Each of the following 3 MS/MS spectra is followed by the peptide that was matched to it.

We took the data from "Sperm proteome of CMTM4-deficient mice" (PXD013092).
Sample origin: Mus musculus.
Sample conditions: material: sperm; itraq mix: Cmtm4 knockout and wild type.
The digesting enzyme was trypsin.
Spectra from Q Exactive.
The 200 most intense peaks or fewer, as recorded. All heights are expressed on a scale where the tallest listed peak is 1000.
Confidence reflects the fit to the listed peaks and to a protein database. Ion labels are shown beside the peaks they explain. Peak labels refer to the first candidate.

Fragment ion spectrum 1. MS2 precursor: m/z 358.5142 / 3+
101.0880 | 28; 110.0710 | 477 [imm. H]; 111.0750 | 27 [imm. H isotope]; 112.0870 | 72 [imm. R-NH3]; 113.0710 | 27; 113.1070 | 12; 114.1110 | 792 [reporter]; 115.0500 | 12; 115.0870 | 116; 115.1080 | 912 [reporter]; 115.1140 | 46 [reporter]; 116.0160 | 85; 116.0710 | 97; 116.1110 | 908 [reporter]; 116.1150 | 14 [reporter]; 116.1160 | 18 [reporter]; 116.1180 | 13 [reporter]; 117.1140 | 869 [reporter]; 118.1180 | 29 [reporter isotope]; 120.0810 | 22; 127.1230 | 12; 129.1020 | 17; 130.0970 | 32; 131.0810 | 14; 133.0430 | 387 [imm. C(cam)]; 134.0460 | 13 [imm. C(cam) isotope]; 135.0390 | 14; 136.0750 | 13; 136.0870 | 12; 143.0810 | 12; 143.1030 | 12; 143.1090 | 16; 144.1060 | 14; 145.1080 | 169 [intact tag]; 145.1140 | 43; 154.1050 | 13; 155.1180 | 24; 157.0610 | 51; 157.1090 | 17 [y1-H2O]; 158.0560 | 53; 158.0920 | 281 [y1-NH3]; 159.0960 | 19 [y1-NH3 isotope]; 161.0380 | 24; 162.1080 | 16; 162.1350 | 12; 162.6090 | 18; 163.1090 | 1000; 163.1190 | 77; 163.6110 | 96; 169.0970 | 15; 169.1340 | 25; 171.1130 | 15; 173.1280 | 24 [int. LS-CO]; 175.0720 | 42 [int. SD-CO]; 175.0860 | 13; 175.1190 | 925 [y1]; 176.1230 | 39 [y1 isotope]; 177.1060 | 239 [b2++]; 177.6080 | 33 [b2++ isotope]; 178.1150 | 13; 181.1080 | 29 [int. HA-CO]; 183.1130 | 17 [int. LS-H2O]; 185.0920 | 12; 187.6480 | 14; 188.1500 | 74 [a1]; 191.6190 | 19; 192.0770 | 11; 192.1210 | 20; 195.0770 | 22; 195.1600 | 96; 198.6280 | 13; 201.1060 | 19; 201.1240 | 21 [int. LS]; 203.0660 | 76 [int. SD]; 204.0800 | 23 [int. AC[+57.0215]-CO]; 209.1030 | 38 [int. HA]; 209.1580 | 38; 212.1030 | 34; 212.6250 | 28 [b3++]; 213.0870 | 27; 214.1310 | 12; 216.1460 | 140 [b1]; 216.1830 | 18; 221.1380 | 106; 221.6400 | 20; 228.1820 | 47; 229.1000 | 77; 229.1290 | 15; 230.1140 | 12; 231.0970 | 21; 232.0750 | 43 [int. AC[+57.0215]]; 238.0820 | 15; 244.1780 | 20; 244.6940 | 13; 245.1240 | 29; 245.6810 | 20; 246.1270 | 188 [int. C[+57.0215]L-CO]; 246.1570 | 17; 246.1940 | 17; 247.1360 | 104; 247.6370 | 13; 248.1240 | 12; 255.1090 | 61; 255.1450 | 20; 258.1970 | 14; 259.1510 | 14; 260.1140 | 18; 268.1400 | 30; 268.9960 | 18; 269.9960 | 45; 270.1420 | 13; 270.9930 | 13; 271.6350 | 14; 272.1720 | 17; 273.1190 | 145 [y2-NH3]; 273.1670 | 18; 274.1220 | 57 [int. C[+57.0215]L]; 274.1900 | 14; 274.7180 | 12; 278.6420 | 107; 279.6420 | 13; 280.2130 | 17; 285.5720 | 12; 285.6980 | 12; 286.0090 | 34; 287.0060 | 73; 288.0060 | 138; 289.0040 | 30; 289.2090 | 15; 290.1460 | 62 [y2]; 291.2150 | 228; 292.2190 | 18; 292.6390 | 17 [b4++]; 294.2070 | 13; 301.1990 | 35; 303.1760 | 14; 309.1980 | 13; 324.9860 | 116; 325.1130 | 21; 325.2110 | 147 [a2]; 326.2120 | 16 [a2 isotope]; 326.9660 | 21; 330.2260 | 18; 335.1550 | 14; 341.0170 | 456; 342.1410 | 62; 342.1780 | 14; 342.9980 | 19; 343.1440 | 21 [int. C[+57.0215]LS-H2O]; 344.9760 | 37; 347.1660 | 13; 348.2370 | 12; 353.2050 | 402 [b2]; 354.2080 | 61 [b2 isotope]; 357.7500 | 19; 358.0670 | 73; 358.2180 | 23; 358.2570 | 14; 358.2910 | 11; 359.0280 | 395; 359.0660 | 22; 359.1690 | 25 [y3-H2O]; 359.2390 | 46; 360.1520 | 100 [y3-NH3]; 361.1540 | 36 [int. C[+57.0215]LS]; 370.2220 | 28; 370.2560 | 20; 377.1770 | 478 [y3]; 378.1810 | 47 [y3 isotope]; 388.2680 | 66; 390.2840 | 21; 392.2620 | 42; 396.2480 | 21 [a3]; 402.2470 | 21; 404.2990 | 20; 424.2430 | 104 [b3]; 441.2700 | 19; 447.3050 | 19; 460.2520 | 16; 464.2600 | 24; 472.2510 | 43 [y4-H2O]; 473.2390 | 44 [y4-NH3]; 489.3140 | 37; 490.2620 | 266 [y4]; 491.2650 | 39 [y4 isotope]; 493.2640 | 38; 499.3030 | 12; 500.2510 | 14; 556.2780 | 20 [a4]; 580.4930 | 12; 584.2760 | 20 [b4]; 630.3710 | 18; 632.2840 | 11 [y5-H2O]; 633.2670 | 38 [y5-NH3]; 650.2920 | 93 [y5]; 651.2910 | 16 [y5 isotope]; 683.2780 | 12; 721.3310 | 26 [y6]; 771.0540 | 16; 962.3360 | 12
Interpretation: [+144.1021]-AHAC[+57.0215]LSDR, firm, 99%
PTMs: an iTRAQ 4-plex tag on the N-terminus and carbamidomethylation on C4
Intensity explained: 61%
Protein's organism: Mus musculus

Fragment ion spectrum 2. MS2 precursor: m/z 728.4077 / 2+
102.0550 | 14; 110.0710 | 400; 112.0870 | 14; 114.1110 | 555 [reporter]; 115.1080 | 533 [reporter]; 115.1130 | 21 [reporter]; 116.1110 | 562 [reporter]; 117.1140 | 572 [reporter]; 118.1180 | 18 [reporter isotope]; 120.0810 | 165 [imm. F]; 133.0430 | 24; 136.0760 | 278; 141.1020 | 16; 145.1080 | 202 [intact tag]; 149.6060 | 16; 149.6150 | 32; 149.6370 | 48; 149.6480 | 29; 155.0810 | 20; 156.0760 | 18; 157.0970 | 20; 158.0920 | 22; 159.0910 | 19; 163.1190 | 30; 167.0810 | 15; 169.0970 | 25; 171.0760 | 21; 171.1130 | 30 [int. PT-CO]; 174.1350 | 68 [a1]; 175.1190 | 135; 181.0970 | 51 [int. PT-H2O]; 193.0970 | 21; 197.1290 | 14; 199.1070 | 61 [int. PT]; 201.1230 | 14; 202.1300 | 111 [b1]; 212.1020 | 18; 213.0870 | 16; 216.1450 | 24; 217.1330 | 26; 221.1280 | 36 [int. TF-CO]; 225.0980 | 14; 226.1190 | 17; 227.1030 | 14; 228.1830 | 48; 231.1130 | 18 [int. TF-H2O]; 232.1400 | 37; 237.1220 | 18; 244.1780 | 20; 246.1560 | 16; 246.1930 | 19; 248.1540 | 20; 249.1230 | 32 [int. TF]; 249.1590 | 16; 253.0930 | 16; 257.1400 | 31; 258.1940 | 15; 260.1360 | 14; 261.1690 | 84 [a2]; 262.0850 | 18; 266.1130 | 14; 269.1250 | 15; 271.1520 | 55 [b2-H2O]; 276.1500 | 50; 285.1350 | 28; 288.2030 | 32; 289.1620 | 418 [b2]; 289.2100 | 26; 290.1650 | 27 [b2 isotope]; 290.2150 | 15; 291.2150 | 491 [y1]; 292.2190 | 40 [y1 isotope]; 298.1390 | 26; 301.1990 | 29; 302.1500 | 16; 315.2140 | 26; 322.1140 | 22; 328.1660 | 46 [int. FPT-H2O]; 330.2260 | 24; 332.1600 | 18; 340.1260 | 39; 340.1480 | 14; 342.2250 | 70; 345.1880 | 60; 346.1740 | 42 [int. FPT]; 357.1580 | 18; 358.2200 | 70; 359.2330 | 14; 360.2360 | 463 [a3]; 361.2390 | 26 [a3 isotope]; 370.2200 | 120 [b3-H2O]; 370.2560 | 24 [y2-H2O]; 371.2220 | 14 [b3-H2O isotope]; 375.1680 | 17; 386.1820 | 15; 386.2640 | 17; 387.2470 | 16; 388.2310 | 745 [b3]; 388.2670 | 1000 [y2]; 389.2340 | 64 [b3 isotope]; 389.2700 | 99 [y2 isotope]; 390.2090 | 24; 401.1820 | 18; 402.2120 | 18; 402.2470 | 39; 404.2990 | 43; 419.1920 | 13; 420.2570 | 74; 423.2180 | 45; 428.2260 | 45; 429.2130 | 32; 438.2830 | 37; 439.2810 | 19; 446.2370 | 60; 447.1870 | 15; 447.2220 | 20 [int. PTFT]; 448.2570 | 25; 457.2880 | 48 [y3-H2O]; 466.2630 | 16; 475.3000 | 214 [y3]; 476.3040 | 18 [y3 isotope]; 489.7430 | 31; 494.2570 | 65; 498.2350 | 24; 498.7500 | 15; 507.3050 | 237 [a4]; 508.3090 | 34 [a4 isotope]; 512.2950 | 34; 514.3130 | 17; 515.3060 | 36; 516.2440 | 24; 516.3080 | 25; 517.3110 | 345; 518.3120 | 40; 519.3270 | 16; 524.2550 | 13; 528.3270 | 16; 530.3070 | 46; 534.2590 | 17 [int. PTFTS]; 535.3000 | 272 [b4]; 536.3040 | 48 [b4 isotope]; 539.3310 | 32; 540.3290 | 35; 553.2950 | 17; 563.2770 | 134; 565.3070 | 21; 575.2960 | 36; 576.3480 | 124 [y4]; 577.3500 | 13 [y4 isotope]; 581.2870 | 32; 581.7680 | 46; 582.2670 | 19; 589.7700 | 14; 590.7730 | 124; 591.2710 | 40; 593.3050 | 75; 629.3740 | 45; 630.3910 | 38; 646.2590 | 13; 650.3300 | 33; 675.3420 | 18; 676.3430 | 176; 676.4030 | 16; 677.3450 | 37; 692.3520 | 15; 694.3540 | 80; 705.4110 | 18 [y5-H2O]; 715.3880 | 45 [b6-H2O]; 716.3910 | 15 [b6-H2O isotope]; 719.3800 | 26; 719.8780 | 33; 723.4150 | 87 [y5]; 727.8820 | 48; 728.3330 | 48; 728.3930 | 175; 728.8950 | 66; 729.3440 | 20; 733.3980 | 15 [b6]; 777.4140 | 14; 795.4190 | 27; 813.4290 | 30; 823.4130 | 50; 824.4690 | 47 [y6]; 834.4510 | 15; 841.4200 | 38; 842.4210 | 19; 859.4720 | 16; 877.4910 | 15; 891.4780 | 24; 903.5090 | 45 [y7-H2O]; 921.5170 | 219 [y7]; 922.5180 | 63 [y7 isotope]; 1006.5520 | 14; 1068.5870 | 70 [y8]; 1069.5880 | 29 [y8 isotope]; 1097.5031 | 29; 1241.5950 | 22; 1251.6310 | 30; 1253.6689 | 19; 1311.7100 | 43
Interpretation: [+144.1021]-GSVFPTFTSPK[+144.1021], firm, 99%
PTMs: an iTRAQ 4-plex tag on the N-terminus and an iTRAQ 4-plex tag on K11
Intensity explained: 61%
Protein's organism: Mus musculus

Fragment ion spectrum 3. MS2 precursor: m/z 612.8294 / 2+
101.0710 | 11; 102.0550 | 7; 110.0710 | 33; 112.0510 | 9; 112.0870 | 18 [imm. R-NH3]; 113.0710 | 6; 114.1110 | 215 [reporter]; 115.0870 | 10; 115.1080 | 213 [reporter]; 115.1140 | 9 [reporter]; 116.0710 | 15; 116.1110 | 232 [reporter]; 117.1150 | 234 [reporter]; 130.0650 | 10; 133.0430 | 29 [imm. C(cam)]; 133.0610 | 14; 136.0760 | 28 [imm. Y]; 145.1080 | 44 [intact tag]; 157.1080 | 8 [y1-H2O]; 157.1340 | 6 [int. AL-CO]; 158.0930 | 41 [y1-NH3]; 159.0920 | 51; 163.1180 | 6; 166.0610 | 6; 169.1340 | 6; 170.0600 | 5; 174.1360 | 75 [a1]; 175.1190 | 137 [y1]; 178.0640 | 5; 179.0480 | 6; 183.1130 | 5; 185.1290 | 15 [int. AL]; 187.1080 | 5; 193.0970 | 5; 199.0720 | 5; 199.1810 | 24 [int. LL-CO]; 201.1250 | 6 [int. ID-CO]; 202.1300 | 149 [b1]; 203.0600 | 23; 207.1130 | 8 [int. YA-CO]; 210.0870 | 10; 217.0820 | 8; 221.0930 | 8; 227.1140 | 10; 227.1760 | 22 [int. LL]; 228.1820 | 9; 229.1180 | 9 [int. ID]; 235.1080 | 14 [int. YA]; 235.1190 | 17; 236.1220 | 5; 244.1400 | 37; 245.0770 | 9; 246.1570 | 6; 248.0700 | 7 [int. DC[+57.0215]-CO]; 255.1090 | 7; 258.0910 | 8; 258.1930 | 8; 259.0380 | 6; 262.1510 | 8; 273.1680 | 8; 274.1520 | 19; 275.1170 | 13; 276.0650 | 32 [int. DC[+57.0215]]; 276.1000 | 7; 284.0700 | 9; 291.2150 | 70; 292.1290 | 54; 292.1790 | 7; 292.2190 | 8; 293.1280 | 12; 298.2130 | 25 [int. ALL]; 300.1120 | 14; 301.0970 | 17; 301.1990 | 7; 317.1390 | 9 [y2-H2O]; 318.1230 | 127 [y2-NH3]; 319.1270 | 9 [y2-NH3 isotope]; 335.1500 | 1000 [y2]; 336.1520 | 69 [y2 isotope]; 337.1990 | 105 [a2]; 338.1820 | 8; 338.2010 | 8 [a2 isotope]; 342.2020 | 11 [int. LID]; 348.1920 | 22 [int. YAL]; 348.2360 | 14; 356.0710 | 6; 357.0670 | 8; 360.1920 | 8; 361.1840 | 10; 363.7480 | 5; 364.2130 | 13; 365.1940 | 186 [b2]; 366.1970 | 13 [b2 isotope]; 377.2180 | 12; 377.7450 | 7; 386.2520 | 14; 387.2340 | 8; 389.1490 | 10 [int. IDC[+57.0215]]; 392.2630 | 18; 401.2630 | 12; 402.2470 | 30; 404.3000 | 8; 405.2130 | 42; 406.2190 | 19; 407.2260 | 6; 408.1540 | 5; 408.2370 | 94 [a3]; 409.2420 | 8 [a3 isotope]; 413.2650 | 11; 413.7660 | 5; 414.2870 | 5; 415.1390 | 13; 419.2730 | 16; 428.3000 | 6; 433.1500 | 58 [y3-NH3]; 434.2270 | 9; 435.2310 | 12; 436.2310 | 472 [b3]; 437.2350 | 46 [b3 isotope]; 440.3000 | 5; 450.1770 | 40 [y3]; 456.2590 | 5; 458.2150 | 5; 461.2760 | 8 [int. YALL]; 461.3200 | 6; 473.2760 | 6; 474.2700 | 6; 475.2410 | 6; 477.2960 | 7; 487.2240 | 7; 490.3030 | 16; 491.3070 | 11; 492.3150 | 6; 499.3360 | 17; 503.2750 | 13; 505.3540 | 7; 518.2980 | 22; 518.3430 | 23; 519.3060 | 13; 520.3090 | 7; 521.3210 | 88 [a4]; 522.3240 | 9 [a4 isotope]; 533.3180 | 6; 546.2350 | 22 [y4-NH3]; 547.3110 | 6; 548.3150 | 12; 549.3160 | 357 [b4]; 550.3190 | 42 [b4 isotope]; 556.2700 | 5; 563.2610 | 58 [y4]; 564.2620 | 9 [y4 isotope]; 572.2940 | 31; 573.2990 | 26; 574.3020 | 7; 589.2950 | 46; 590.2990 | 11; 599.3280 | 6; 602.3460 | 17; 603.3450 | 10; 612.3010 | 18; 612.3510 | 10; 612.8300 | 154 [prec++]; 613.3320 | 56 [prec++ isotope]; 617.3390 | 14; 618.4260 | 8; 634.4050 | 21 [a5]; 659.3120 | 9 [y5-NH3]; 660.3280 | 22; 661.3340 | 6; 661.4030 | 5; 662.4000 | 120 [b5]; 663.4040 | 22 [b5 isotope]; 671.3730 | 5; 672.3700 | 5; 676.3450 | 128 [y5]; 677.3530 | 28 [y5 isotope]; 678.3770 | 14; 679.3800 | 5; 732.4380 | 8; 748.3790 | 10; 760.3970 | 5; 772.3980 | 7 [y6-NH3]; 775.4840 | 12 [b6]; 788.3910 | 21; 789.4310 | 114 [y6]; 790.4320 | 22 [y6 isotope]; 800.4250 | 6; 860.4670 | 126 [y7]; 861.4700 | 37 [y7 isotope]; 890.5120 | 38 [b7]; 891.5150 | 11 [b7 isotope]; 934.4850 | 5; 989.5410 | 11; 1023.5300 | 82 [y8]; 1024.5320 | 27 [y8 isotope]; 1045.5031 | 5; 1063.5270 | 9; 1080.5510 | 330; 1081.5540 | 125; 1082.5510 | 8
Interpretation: [+144.1021]-GYALLIDC[+57.0215]R, firm, 99%
PTMs: an iTRAQ 4-plex tag on the N-terminus and carbamidomethylation on C8
Intensity explained: 73%
Protein's organism: Mus musculus